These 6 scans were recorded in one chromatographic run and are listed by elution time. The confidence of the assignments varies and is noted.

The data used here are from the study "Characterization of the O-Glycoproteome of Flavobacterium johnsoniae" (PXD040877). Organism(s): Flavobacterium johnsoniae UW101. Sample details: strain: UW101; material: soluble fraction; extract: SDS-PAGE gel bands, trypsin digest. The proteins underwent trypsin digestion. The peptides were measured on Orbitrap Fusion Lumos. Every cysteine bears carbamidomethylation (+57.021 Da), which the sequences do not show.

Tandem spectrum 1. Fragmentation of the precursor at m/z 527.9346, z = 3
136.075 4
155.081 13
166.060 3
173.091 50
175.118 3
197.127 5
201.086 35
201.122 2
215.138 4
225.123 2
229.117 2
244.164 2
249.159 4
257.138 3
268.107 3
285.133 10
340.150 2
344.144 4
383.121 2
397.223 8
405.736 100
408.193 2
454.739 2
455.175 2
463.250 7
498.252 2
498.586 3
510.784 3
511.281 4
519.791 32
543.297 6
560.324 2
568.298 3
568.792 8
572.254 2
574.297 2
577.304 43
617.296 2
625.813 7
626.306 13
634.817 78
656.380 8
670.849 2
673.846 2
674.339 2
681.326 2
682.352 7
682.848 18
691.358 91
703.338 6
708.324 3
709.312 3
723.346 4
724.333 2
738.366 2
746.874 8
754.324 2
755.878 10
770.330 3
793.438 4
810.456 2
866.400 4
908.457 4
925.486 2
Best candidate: AEIDDIDHLSNR(me2)R (85%)
Modified residues: dimethylation on R12
Precursor mass error: -5.5 ppm
Share of listed intensity explained: 85%
Fragment assignments: 405.736 [y6²⁺], 691.358 [y11²⁺], 634.817 [y10²⁺], 173.091 [a2], 577.304 [y9²⁺], 201.086 [b2], 519.791 [y8²⁺], 682.848 [y11-NH3²⁺], 626.306 [y10-NH3²⁺], 755.878 [y12²⁺], 746.874 [y12-H2O²⁺], 397.223 [y6-NH3²⁺], 656.380 [y5-NH3], 568.792 [y9-NH3²⁺], 625.813 [y10-H2O²⁺], 682.352 [y11-H2O²⁺], 463.250 [y7²⁺], 543.297 [y4-NH3], 344.144 [internal IDD], 793.438 [y6-NH3], 908.457 [y7-NH3], 511.281 [y8-NH3²⁺], 175.118 [y1], 568.298 [y9-H2O²⁺], 510.784 [y8-H2O²⁺], 201.122 [internal LS], 754.324 [b7-H2O], 560.324 [y4], 925.486 [y7], 229.117 [internal ID], 454.739 [y7-NH3²⁺]

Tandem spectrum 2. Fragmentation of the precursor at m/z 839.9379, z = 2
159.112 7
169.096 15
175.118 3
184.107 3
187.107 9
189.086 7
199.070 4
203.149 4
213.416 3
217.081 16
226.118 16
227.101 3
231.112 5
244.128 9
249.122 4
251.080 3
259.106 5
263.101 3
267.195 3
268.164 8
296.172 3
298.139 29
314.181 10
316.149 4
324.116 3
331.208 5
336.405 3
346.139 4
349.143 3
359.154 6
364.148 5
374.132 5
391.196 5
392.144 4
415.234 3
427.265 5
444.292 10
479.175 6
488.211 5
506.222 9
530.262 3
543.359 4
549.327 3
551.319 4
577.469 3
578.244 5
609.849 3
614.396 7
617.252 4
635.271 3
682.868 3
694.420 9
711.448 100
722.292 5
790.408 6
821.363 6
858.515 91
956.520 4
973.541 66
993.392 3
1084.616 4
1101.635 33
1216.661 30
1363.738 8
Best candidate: VSEFDKDFPAVIQR(me2) (90%)
Modified residues: dimethylation on R14
Precursor mass error: -6.8 ppm
Share of listed intensity explained: 86%
Fragment assignments: 711.448 [y6], 858.515 [y7], 973.541 [y8], 1101.635 [y9], 1216.661 [y10], 298.139 [b3-H2O], 217.081 [internal SE], 169.096 [b2-H2O], 314.181 [y2-NH3], 444.292 [y3], 244.128 [internal DK], 694.420 [y6-NH3], 187.107 [b2], 506.222 [internal FDKD], 268.164 [internal PAV], 1363.738 [y11], 614.396 [y5], 159.112 [a2], 189.086 [internal SE-CO], 359.154 [internal DKD], 479.175 [internal SEFD], 790.408 [y13²⁺], 821.363 [b7], 391.196 [internal FDK], 364.148 [internal SEF], 374.132 [internal EFD-H2O], 578.244 [b5], 427.265 [y3-NH3], 331.208 [y2], 316.149 [b3], 199.070 [internal SE-H2O], 956.520 [y8-NH3], 543.359 [y4], 346.139 [internal SEF-H2O], 203.149 [y1], 551.319 [y9²⁺], 1084.616 [y9-NH3], 392.144 [internal EFD], 263.101 [internal FD], 415.234 [internal FPAV]

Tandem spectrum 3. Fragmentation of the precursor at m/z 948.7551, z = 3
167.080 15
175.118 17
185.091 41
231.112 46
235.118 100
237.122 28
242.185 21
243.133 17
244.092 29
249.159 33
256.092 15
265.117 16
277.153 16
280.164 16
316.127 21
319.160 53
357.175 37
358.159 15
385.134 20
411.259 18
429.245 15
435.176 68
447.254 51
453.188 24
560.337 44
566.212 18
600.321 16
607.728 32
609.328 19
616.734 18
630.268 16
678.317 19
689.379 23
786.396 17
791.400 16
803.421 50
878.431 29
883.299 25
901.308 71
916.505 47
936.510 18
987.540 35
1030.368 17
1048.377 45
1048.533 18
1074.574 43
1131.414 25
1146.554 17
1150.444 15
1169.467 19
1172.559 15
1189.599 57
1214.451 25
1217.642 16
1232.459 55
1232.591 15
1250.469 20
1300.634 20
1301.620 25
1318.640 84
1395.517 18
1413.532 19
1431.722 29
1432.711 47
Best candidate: HPW(diox)M(ox)DEGFTTYIEDSALNELKGDK (90%)
Modified residues: dioxidation on W3 and oxidation on M4
Precursor mass error: -5.7 ppm
Share of listed intensity explained: 71%
Fragment assignments: 235.118 [b2], 1318.640 [y12], 901.308 [b7], 435.176 [b3-H2O], 1189.599 [y11], 1232.459 [b10-H2O], 319.160 [y3], 447.254 [y4], 803.421 [y7], 916.505 [y8], 1048.377 [b8], 560.337 [y5], 1074.574 [y10], 357.175 [internal LNE], 987.540 [y9], 249.159 [internal YI-CO], 1431.722 [y13], 244.092 [internal NE], 237.122 [internal TY-CO], 883.299 [b7-H2O], 1131.414 [b9-H2O], 1301.620 [y12-NH3], 453.188 [b3], 689.379 [y6], 316.127 [internal PW(diox)], 242.185 [internal LK], 1300.634 [y12-H2O], 1250.469 [b10], 1413.532 [b11], 566.212 [b9-H2O²⁺], 616.734 [b10-H2O²⁺], 1395.517 [b11-H2O], 1030.368 [b8-H2O], 786.396 [y7-NH3], 243.133 [internal IE], 277.153 [internal YI], 265.117 [internal TY], 358.159 [internal IED], 429.245 [y4-H2O]

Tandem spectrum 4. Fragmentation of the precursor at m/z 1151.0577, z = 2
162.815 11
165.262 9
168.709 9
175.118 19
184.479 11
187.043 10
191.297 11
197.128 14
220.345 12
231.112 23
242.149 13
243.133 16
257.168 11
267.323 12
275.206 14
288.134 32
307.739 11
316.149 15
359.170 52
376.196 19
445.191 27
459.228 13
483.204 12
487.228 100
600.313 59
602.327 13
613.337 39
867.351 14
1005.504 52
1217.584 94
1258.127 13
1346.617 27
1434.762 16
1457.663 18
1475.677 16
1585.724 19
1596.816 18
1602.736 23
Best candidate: (+26)-FGGAQLVQQEPDASSFPNGGIR (90%)
Modified residues: an acetaldehyde adduct on the N-terminus
Precursor mass error: -7.7 ppm
Share of listed intensity explained: 64%
Fragment assignments: 487.228 [b5], 1217.584 [y12], 600.313 [b6], 359.170 [b4], 1005.504 [y10], 613.337 [y6], 288.134 [b3], 1346.617 [y13], 1602.736 [y15], 231.112 [b2], 1585.724 [y15-NH3], 175.118 [y1], 1457.663 [y14-NH3], 242.149 [internal QL]

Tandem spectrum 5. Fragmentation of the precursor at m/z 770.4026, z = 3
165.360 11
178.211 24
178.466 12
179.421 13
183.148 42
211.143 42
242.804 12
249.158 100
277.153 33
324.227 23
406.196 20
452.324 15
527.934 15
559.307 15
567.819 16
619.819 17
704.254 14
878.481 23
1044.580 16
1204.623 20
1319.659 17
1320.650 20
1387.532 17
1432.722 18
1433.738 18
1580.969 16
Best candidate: YIEFPIIIDCEGEIVEIKK picked at isotope +1 (90%)
Modified residues: only the fixed ones
Share of listed intensity explained: 60%
Fragment assignments: 249.158 [a2], 211.143 [internal PI], 183.148 [internal PI-CO], 277.153 [b2], 878.481 [y15²⁺], 324.227 [internal PII], 1204.623 [y10], 406.196 [b3], 1432.722 [y12], 1319.659 [y11], 1044.580 [y9]

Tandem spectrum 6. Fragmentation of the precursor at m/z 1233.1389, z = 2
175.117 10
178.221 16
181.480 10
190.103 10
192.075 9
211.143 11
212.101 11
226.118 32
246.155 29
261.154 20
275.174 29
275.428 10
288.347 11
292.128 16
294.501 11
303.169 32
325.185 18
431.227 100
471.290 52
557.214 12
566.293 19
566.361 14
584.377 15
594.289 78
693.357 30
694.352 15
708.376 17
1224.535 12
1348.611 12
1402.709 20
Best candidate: (+26)-YLQYVVTGLPNTDEVYLPLNK (40%)
Fragment assignments: 431.227 [b3], 594.289 [b4], 471.290 [y4], 303.169 [b2], 693.357 [b5], 275.174 [a2], 1402.709 [y12], 261.154 [y2], 566.293 [a4], 325.185 [internal LPN], 292.128 [internal QY], 584.377 [y5], 557.214 [internal PNTDE], 211.143 [internal LP], 212.101 [internal PN]